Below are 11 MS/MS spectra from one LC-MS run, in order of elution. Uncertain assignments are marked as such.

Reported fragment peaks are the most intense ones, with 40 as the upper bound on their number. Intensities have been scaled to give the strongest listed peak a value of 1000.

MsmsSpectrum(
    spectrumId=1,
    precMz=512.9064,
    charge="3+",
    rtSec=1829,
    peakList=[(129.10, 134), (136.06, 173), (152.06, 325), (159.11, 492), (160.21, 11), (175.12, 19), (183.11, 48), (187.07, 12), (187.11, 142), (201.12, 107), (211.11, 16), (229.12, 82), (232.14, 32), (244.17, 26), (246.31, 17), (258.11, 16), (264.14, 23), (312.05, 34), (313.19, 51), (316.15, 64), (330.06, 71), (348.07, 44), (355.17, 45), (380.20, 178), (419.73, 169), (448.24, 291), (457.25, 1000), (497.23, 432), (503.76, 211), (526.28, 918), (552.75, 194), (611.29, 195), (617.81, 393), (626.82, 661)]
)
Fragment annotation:
* 457.25 = y4
* 526.28 = y5-98
* 626.82 = y12-98^2+
* 159.11 = a2
* 497.23 = y9^2+
* 448.24 = y9-98^2+
* 611.29 = y11^2+
* 552.75 = y10-18^2+
* 419.73 = y8-98^2+
* 187.11 = b2
* 201.12 = internal VE-28
* 229.12 = internal VE
* 316.15 = b3
* 313.19 = internal PSK
* 232.14 = y2
* 175.12 = y1
* 211.11 = internal VE-18
* 187.07 = internal EG
Likeliest peptide: SVEVEGPSKS[Phospho]PQGR, firm

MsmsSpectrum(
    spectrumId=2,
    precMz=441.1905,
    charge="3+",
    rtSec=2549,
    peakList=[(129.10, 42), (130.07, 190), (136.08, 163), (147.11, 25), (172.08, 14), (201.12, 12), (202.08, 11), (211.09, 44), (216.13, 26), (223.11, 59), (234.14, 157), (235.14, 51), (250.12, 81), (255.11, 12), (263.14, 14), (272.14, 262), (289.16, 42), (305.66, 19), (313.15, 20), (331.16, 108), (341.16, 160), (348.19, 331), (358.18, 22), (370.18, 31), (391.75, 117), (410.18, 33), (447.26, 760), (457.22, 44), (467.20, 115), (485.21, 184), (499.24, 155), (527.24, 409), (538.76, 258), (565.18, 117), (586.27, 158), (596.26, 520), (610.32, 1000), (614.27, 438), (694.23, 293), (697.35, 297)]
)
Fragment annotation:
* 610.32 = y5
* 447.26 = y4
* 614.27 = b5-98
* 527.24 = b4-98
* 348.19 = y3
* 697.35 = y6
* 694.23 = b5-18
* 272.14 = b2
* 136.08 = immonium Y
* 341.16 = b3-98
* 234.14 = y2
* 331.16 = y3-17
* 235.14 = internal YV-28
* 129.10 = y1-18
* 216.13 = y2-18
* 147.11 = y1
* 305.66 = y5^2+
* 263.14 = internal YV
* 255.11 = b2-17
* 202.08 = internal NS
Likeliest peptide: RDS[Phospho]WSYVNSK, firm

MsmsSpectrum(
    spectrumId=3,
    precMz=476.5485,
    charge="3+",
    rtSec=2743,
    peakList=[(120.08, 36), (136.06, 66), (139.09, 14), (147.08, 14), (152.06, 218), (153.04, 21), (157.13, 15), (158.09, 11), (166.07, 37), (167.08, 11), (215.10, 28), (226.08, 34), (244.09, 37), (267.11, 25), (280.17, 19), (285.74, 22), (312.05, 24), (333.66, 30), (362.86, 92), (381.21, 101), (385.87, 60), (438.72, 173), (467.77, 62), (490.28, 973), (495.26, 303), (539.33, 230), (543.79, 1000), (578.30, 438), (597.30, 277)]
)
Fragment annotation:
* 543.79 = y9^2+
* 490.28 = y4
* 578.30 = y10-98^2+
* 495.26 = y8^2+
* 597.30 = internal PLDRD
* 438.72 = y7^2+
* 381.21 = y6^2+
* 362.86 = y9^3+
* 244.09 = b3-98
* 120.08 = immonium F
* 147.08 = a2
* 158.09 = y1-17
Likeliest peptide: SSS[Phospho]PLDRDPAFR, good

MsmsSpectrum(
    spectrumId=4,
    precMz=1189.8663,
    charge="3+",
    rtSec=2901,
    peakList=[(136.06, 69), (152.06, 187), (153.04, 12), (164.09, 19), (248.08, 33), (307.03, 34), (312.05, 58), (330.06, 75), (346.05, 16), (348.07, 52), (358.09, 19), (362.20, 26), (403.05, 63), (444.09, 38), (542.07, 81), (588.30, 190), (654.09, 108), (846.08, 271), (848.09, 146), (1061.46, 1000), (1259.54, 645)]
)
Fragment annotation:
* 1061.46 = y9
* 1259.54 = y11
* 588.30 = y5
* 362.20 = y3
Likeliest peptide: KVEEGAEGDGVASNTQVQASALS[Phospho]PTPSEC[Carbamidomethyl]PESQK, speculative / KVEEGAEGDGVASNTQVQAS[Phospho]ALSPTPSEC[Carbamidomethyl]PESQK, speculative / KVEEGAEGDGVAS[Phospho]NTQVQASALSPTPSEC[Carbamidomethyl]PESQK, speculative
The fragments leave the site open.

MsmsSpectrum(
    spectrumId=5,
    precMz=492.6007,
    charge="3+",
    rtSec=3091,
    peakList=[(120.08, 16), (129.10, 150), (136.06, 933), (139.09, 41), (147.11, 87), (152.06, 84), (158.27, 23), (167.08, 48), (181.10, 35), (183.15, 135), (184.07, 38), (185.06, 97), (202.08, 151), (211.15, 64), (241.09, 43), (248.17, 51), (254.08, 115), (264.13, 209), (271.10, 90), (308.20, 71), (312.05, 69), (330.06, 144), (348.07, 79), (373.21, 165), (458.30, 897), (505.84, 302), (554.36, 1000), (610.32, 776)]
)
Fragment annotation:
* 554.36 = y10^2+
* 458.30 = y4
* 505.84 = y9^2+
* 202.08 = b2
* 129.10 = y1-18
* 183.15 = internal PI-28
* 185.06 = b2-17
* 271.10 = b3-98
* 147.11 = y1
* 308.20 = internal PPI
* 211.15 = internal PI
* 184.07 = b2-18
Likeliest peptide: SNS[Phospho]PPILTKPTLK, good

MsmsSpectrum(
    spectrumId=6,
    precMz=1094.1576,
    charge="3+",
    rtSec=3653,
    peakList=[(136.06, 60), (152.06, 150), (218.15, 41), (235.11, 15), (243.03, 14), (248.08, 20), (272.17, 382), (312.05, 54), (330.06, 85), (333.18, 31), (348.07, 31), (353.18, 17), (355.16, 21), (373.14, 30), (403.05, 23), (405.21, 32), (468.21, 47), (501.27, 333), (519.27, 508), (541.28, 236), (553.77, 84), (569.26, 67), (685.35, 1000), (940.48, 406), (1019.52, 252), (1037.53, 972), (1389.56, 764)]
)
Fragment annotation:
* 685.35 = y7
* 1037.53 = y11
* 519.27 = y11^2+
* 940.48 = y10
* 501.27 = y5
* 1019.52 = y11-18
* 553.77 = y12-98^2+
* 468.21 = internal PSPAD
* 218.15 = y2
* 405.21 = b4
* 333.18 = y3
* 355.16 = internal PADA
* 353.18 = internal PPGT
* 235.11 = b2
Likeliest peptide: AYLGYQATPSGSSGSLSTSSSSS[Phospho]PPGTPSPADAK, speculative / AYLGYQAT[Phospho]PSGSSGSLSTSSSSSPPGTPSPADAK, speculative / AYLGYQATPSGSSGSLSTSSS[Phospho]SSPPGTPSPADAK, speculative / AYLGYQATPSGSSGSLSTSS[Phospho]SSSPPGTPSPADAK, speculative
The fragments leave the site open.

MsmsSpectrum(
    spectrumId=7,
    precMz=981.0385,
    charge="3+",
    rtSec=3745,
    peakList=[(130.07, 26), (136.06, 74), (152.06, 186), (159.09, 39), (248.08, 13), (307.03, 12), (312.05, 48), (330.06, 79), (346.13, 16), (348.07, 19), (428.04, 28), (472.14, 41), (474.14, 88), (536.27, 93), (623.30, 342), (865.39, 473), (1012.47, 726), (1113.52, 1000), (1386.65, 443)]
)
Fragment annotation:
* 1113.52 = y11
* 1012.47 = y10
* 865.39 = y9
* 1386.65 = y13
* 623.30 = y7
* 536.27 = y6
* 159.09 = immonium W
Likeliest peptide: GNSSDHEGC[Carbamidomethyl]WS[Phospho]EESWTFNQSGTSGSK, speculative / GNSS[Phospho]DHEGC[Carbamidomethyl]WSEESWTFNQSGTSGSK, speculative / GNS[Phospho]SDHEGC[Carbamidomethyl]WSEESWTFNQSGTSGSK, speculative / GNSSDHEGC[Carbamidomethyl]WSEES[Phospho]WTFNQSGTSGSK, speculative
The fragments leave the site open.

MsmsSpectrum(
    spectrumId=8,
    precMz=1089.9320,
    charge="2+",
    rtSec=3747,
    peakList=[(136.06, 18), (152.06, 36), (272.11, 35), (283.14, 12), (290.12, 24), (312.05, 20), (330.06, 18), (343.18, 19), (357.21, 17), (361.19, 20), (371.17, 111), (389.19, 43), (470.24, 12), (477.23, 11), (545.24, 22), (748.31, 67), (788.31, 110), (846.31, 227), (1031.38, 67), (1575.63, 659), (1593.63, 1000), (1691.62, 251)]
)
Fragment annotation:
* 1593.63 = y15-98
* 1691.62 = y15
* 846.31 = y15^2+
* 371.17 = b4-18
* 748.31 = y7-98
* 389.19 = b4
* 272.11 = b3-18
* 290.12 = b3
* 545.24 = internal PGQFD
* 361.19 = a4
* 357.21 = internal ASVV
* 470.24 = b5-18
* 283.14 = internal PGQ
* 477.23 = y4
Likeliest peptide: MASVVPGQFDDADS[Phospho]SDSENK, tentative / MASVVPGQFDDADSS[Phospho]DSENK, tentative
The fragments leave the site open.

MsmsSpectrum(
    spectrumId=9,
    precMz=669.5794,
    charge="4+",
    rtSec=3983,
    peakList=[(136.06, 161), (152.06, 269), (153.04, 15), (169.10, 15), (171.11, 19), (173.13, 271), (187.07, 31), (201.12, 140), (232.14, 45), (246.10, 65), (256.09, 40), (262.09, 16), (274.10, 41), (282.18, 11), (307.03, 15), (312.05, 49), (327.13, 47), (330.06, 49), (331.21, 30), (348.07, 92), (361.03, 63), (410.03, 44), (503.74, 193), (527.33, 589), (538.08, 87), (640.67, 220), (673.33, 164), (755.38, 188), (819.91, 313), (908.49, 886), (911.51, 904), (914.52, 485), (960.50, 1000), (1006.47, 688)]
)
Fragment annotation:
* 960.50 = y18-98^2+
* 908.49 = y9-98
* 1006.47 = y9
* 527.33 = y5
* 819.91 = y15-98^2+
* 173.13 = a2
* 503.74 = y9^2+
* 673.33 = y18^3+
* 201.12 = b2
* 232.14 = y2
* 274.10 = internal GES
* 256.09 = internal GES-18
* 187.07 = internal GE
* 331.21 = y3
* 171.11 = internal LG
* 169.10 = internal AP
* 282.18 = internal PAL
Likeliest peptide: SLLGESAPALHLNKGT[Phospho]PSQS[Phospho]PVVGR, fair / SLLGESAPALHLNKGT[Phospho]PS[Phospho]QSPVVGR, speculative
The fragments leave the site open.

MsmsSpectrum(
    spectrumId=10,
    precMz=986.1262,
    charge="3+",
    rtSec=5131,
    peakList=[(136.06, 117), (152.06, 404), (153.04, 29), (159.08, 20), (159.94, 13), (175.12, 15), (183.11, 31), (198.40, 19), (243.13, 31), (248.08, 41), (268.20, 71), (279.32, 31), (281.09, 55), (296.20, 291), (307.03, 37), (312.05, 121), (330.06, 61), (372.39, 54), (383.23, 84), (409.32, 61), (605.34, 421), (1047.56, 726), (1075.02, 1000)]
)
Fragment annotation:
* 1075.02 = y18^2+
* 1047.56 = y9
* 605.34 = y5
* 296.20 = b3-98
* 383.23 = b4-98
* 281.09 = b2
* 183.11 = b2-98
* 159.08 = internal SA
* 175.12 = y1
Likeliest peptide: S[Phospho]LLSAQQYQEMEGNLHQLSNPLGYR, good

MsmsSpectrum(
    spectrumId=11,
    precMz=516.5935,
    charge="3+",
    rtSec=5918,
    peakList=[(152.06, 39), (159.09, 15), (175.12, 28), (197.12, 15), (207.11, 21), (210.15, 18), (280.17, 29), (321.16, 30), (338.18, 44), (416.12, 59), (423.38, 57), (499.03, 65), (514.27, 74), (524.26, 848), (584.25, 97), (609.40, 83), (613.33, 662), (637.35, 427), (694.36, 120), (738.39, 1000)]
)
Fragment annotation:
* 738.39 = y5
* 524.26 = y3
* 613.33 = b6-98
* 637.35 = y4
* 514.27 = b5-98
* 416.12 = b3
* 338.18 = y2
* 321.16 = y2-17
* 175.12 = y1
* 207.11 = a2
* 159.09 = immonium W
Likeliest peptide: AYT[Phospho]PVVVTLWYR, firm

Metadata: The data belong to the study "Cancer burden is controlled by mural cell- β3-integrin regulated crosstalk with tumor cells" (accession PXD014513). Organism of origin: Mus musculus. The study asks how beta3-integrin on mural cells (pericytes) controls paracrine crosstalk with tumor cells. Phosphoproteomes were compared between wild-type and beta3-integrin-null pericytes, and between B16F0 melanoma cells treated for 24 hours with conditioned medium from wild-type or beta3-integrin-null pericytes. Experimental condition: extract: TiO2 phosphopeptide enrichment. The proteins were cleaved with trypsin. Instrument used: Q Exactive Plus.